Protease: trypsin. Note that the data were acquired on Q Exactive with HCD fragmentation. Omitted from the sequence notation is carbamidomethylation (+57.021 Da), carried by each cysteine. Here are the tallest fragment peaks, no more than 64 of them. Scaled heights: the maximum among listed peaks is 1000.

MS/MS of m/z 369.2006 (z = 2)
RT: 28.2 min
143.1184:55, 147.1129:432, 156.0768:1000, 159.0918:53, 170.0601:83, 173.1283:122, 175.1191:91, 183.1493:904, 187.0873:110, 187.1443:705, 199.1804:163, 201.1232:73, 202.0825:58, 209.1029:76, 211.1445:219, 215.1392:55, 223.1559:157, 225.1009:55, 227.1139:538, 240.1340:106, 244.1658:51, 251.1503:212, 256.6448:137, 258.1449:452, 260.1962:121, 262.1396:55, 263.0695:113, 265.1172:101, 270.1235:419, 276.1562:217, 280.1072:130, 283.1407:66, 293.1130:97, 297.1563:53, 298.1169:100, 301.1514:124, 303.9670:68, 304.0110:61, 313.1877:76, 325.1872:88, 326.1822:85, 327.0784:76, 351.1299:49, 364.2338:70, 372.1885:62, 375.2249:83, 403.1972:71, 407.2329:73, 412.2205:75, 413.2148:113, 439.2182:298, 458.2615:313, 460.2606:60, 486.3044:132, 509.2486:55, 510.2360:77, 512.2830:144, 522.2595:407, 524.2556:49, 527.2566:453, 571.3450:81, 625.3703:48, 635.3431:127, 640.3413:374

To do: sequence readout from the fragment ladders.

Since the precursor at m/z 369.2006 has charge 2+, its neutral mass is 736.387 Da.

y series, read from the C-terminus, starting from water plus a proton (19.018):
y1 156.0768: +137.0590 = H
y2 227.1139: +71.0371 = A
y3 326.1822: +99.0683 = V
y4 413.2148: +87.0326 = S
y5 527.2566: +114.0418 = N
y6 640.3413: +113.0847 = L/I
Gap between the last y ion and the whole peptide (MH+): 97.05 = P

b ladder, starting at 1.007 for a proton, read from the N-terminus:
b2 211.1445: +210.1372 = maybe L/I + P; order not shown
b3 325.1872: +114.0427 = N
b4 412.2205: +87.0333 = S
From the final b ion to the whole peptide (MH+ minus water): 307.16 = a stretch of undetermined residues

We match the spectrum to PLNSVAH, calculated mass 736.387 Da. These steps cannot tell L from I.

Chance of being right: 99%
Peaks accounted for:
156.0768: y1
183.1493: a2
209.1029: y2-H2O
211.1445: b2
227.1139: y2
240.1340: int. SVA-H2O
258.1449: int. SVA
283.1407: int. NSV-H2O
301.1514: int. NSV
325.1872: b3
326.1822: y3
372.1885: int. NSVA
412.2205: b4
413.2148: y4
509.2486: y5-H2O
510.2360: y5-NH3
527.2566: y5
640.3413: y6